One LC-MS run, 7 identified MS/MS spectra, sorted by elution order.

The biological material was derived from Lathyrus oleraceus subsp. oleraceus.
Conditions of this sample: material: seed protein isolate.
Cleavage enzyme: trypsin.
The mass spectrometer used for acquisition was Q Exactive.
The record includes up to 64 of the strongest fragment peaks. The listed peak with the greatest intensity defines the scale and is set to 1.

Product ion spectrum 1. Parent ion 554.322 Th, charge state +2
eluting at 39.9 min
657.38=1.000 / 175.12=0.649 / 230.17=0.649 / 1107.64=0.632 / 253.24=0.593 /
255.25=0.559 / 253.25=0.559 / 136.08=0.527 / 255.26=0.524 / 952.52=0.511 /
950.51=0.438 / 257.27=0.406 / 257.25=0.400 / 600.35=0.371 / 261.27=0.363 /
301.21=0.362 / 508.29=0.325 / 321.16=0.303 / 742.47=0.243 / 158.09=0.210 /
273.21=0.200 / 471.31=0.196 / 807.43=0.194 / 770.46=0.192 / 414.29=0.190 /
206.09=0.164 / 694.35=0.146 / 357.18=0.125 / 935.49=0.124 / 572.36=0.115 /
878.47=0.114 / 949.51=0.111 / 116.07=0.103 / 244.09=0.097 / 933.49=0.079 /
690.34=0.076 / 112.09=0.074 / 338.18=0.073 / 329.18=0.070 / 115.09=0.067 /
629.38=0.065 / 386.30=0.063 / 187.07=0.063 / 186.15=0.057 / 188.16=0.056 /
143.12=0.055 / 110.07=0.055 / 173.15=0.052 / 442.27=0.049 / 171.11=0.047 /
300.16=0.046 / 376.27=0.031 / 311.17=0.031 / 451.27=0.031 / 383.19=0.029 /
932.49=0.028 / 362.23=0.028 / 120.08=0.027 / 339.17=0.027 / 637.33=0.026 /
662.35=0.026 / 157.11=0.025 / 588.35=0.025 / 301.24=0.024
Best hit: [TMT6plex]-ALGEGIYR
Confidence: high, 99%
Ion assignments:
- b5, 657.38
- y1, 175.12
- whole tag, 230.17
- precursor, 1107.64
- imm. Y, 136.08
- b4, 600.35
- b1, 301.21
- y4, 508.29
- y2-NH3, 321.16
- a6, 742.47
- y1-NH3, 158.09
- a1, 273.21
- b3, 471.31
- y7, 807.43
- b6, 770.46
- b2, 414.29
- y6, 694.35
- LGEG internal, 357.18
- a4, 572.36
- GEG internal, 244.09
- imm. R-NH3, 112.09
- y2, 338.18
- a5, 629.38
- a2, 386.30
- LGE internal, 300.16
- y3, 451.27
- y6-NH3++, 339.17
- y5, 637.33
- y1-H2O, 157.11

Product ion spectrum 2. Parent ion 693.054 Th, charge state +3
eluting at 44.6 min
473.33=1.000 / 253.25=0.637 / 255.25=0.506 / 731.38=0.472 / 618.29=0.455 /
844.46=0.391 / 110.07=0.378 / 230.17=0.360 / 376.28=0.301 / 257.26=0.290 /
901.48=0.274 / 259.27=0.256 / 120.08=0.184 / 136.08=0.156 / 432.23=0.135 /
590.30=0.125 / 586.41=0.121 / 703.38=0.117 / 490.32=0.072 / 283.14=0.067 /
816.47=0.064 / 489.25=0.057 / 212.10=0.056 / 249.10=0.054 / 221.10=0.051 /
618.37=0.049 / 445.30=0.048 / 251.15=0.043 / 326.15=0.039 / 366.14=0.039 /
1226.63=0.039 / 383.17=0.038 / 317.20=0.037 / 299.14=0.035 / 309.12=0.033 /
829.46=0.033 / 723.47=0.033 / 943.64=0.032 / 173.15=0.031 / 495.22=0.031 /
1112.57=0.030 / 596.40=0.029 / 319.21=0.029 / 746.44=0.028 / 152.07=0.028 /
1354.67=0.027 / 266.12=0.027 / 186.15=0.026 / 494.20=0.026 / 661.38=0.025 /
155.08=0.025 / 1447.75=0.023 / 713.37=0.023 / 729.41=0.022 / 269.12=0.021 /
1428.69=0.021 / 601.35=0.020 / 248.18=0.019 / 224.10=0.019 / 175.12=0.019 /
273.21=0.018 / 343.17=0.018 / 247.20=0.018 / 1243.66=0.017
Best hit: [TMT6plex]-SDGELLGPNNQHLPK[TMT6plex]
Confidence: high, 99%
Ion assignments:
- y2, 473.33
- b5, 731.38
- b4, 618.29
- b6, 844.46
- imm. H, 110.07
- whole tag, 230.17
- y1, 376.28
- b7, 901.48
- b2, 432.23
- a4, 590.30
- y3, 586.41
- a5, 703.38
- a6, 816.47
- b3, 489.25
- PN internal, 212.10
- HL internal, 251.15
- PNN internal, 326.15
- b10, 1226.63
- GPNN internal, 383.17
- b1, 317.20
- y4, 723.47
- b9, 1112.57
- b11, 1354.67
- QH internal, 266.12
- GP internal, 155.08
- b5-H2O, 713.37
- GPN internal, 269.12

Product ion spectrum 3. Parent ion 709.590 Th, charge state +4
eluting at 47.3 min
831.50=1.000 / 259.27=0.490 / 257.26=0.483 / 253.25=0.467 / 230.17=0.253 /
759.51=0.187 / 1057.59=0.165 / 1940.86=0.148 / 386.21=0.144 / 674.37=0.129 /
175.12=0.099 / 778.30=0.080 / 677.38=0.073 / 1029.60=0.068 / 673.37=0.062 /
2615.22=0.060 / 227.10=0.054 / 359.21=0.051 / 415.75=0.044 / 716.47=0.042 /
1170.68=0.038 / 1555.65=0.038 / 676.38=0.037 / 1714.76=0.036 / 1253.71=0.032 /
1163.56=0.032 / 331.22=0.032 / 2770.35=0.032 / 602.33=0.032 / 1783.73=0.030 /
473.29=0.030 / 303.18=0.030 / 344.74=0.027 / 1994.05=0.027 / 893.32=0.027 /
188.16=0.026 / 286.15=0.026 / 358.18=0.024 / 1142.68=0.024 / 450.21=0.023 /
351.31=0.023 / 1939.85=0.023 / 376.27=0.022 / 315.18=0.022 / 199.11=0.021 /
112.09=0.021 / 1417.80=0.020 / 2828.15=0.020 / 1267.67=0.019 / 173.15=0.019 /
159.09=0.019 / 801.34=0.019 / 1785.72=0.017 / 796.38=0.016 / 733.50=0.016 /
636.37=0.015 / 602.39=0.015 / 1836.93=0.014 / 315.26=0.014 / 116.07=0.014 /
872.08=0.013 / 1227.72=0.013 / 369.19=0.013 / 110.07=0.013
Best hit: [+229.1629]-EK[+229.1629]DPELTTC[+45.9877]K[+229.1629]DQC[+45.9877]DM[+15.9949]QR
Confidence: fairly high, 90%
Ion assignments:
- b3, 831.50
- whole tag, 230.17
- b5, 1057.59
- y14-CH4SO, 1940.86
- y3-CH4SO, 386.21
- y1, 175.12
- y6-CH4SO, 778.30
- a5, 1029.60
- b1, 359.21
- b2, 716.47
- b6, 1170.68
- y12-CH4SO, 1714.76
- b7-H2O, 1253.71
- a1, 331.22
- y2, 303.18
- b11, 1994.05
- y7-CH4SO, 893.32
- y2-NH3, 286.15
- a6, 1142.68
- y3, 450.21
- imm. R-NH3, 112.09
- b7++, 636.37

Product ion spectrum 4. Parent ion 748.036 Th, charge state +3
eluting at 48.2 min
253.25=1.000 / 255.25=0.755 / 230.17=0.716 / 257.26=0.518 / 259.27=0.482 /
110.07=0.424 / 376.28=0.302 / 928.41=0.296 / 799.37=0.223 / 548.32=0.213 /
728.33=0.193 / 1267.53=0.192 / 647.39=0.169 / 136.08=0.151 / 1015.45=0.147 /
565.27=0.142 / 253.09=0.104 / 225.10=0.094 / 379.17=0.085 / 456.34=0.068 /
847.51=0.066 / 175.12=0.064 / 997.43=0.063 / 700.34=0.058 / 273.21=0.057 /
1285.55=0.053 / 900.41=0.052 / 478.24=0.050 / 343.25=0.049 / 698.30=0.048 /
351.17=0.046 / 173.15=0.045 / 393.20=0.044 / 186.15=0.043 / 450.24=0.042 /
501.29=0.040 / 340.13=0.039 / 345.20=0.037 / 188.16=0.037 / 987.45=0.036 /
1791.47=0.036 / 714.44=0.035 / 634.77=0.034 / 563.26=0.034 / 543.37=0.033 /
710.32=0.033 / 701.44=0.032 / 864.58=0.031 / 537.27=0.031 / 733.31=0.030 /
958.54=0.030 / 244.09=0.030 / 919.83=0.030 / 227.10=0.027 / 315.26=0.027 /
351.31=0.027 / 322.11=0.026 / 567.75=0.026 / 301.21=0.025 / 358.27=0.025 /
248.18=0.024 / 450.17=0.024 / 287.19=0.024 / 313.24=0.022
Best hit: [+229.1629]-C[+45.9877]VSYAESHDQSIVGDK[+229.1629]
Confidence: fairly high, 90%
Ion assignments:
- whole tag, 230.17
- imm. H, 110.07
- y1, 376.28
- b6, 928.41
- b5, 799.37
- y3, 548.32
- b4, 728.33
- b9, 1267.53
- y4, 647.39
- imm. Y, 136.08
- b7, 1015.45
- b3, 565.27
- b1, 379.17
- y6, 847.51
- b7-H2O, 997.43
- a4, 700.34
- a6, 900.41
- b2, 478.24
- b10++, 698.30
- a1, 351.17
- a2, 450.24
- SHD internal, 340.13
- a7, 987.45
- b4-H2O, 710.32
- a3, 537.27
- y7-NH3, 958.54
- SHD-H2O internal, 322.11
- b8-H2O++, 567.75
- y1-H2O, 358.27

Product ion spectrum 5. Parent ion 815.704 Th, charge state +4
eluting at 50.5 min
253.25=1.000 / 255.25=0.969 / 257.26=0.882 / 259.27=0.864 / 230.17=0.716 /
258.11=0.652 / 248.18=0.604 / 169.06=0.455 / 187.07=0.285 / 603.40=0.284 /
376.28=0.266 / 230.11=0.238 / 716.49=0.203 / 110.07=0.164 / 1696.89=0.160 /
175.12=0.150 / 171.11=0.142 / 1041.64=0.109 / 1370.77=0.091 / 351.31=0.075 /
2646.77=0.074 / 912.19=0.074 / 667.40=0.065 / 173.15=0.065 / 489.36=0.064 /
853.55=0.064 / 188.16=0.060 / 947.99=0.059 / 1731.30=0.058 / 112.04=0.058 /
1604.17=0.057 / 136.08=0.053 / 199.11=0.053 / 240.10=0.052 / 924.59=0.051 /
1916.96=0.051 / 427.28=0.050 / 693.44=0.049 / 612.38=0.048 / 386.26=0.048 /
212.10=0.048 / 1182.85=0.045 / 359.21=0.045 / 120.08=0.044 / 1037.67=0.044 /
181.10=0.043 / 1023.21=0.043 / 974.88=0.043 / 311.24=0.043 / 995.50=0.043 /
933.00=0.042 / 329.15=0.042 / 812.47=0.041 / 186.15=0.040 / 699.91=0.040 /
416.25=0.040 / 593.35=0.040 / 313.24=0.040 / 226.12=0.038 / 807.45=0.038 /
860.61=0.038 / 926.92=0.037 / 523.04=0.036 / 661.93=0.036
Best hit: [Acetyl]-SGAAPTPNAEEDK[TMT6plex]K[TMT6plex]PNDIAHINLK[TMT6plex]
Confidence: fairly high, 90%
Ion assignments:
- whole tag, 230.17
- b3, 258.11
- b2-H2O, 169.06
- b2, 187.07
- y3, 603.40
- y1, 376.28
- a3, 230.11
- y4, 716.49
- imm. H, 110.07
- y2, 489.36
- y5, 853.55
- b3-H2O, 240.10
- y6, 924.59
- y5++, 427.28
- y12+++, 693.44
- y7, 1037.67
- b4, 329.15

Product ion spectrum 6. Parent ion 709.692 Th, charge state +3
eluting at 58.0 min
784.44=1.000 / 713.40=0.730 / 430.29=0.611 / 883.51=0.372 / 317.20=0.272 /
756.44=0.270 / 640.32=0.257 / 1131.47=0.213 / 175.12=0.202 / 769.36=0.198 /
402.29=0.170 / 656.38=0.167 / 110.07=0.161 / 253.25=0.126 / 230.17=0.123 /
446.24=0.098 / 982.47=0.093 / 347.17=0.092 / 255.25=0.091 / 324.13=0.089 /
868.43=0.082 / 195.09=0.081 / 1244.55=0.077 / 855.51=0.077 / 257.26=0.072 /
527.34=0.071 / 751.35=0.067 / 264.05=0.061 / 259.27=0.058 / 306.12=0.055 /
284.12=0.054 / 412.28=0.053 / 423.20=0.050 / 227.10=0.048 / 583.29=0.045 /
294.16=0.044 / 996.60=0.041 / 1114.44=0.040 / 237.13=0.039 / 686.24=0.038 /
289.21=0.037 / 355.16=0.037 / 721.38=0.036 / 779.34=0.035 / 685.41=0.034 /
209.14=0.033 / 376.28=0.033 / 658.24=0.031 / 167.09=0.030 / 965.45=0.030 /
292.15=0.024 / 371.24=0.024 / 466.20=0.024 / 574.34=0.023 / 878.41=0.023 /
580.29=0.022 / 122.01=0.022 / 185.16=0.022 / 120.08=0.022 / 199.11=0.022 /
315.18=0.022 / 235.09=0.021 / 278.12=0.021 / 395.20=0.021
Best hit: [+229.1629]-SIPEGAVIC[+45.9877]NVEGHVGDR
Confidence: fairly high, 90%
Ion assignments:
- b6, 784.44
- b5, 713.40
- b2, 430.29
- b7, 883.51
- b1, 317.20
- a6, 756.44
- y6, 640.32
- y10, 1131.47
- y1, 175.12
- y7, 769.36
- a2, 402.29
- b4, 656.38
- imm. H, 110.07
- whole tag, 230.17
- y4, 446.24
- y9, 982.47
- y3, 347.17
- EGH internal, 324.13
- y8, 868.43
- GH internal, 195.09
- y11, 1244.55
- a7, 855.51
- b3, 527.34
- y7-H2O, 751.35
- C[+45.9877]N internal, 264.05
- EGH-H2O internal, 306.12
- PEG internal, 284.12
- b2-H2O, 412.28
- VEGH internal, 423.20
- PE internal, 227.10
- y5, 583.29
- GHV internal, 294.16
- b8, 996.60
- y10-NH3, 1114.44
- HV internal, 237.13
- a1, 289.21
- PEGA internal, 355.16
- a5, 685.41
- HV-CO internal, 209.14
- GH-CO internal, 167.09
- y9-NH3, 965.45
- y5++, 292.15
- PE-CO internal, 199.11

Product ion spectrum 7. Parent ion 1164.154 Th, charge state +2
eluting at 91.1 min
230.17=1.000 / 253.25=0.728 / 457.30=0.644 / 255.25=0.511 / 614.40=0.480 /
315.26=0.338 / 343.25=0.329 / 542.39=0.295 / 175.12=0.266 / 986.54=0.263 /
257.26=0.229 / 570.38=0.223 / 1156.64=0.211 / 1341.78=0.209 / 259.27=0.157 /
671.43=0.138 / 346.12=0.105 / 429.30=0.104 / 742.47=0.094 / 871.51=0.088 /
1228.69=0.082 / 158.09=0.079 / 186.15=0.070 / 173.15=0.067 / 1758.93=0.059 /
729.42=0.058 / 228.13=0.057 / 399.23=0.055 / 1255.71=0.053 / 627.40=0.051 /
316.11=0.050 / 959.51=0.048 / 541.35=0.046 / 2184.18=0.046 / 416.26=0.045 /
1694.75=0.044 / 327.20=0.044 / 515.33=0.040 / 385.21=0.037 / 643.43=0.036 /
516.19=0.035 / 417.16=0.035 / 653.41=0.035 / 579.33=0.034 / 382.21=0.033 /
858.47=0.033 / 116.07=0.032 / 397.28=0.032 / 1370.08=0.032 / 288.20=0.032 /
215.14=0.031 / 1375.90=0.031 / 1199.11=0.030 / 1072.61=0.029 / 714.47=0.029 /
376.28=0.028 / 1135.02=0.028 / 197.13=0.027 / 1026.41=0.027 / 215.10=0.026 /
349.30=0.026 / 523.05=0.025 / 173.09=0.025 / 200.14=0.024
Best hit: [TMT6plex]-INITAEDLGVITEDVVQLR
Confidence: high, 99%
Ion assignments:
- whole tag, 230.17
- b2, 457.30
- y5, 614.40
- a1, 315.26
- b1, 343.25
- a3, 542.39
- y1, 175.12
- b7, 986.54
- b3, 570.38
- b9, 1156.64
- y12, 1341.78
- b4, 671.43
- TED internal, 346.12
- a2, 429.30
- b5, 742.47
- b6, 871.51
- y11, 1228.69
- y1-NH3, 158.09
- y6, 729.42
- NI internal, 228.13
- y3-NH3, 399.23
- b10, 1255.71
- AED internal, 316.11
- y8, 959.51
- y3, 416.26
- VVQ internal, 327.20
- y4, 515.33
- DLGV internal, 385.21
- a4, 643.43
- TAED internal, 417.16
- b4-H2O, 653.41
- y7, 858.47
- y2, 288.20
- IT internal, 215.14
- a5, 714.47
- IT-H2O internal, 197.13
- DV internal, 215.10
- TA internal, 173.09
- NI-CO internal, 200.14